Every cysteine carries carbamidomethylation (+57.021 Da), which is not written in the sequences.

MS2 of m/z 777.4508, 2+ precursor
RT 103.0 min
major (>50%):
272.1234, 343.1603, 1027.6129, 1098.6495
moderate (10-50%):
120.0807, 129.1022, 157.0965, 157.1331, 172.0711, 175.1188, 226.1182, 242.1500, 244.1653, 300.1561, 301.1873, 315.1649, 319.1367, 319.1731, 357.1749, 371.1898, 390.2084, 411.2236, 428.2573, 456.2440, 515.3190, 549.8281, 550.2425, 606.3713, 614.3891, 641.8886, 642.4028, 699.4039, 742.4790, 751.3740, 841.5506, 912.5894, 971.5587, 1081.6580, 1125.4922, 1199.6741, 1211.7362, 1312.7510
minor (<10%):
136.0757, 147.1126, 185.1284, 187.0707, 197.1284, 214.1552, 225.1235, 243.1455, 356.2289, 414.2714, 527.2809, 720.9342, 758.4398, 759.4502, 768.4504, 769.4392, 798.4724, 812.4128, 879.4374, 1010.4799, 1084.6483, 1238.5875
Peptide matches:
- GVDALADAVKVTLGPK: almost certain
Monoisotopic mass: 1552.8825 Da
Mass error: +3.0 ppm
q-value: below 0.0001
Source protein: Chaperonin GroEL (groEL, A0ABM5LTA9)
Taxon: Bacillus atrophaeus
Observed mass: 1552.887 Da
Fragment matches: 129.1022 (a2), 147.1126 (y1), 157.0965 (b2), 157.1331 (internal AL-CO), 185.1284 (internal AL), 187.0707 (internal DA), 244.1653 (y2), 272.1234 (b3), 300.1561 (internal DAL), 301.1873 (y3), 315.1649 (a4), 343.1603 (b4), 357.1749 (internal ADAV), 371.1898 (internal DALA), 414.2714 (y4), 456.2440 (b5), 515.3190 (y5), 527.2809 (b6), 549.8281 (y11++), 606.3713 (y12++), 614.3891 (y6), 641.8886 (y13++), 699.4039 (y14++), 742.4790 (y7), 812.4128 (b9), 841.5506 (y8), 912.5894 (y9), 1027.6129 (y10), 1098.6495 (y11), 1211.7362 (y12)

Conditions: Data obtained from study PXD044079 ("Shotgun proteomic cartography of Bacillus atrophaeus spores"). Biological source: Bacillus atrophaeus ATCC 9372. Recorded for this sample: strain: ATCC 9372; material: spores; extract: SDS-PAGE single band, trypsin digest. The peptides come from proteins digested with trypsin. MS/MS acquired on Q Exactive HF.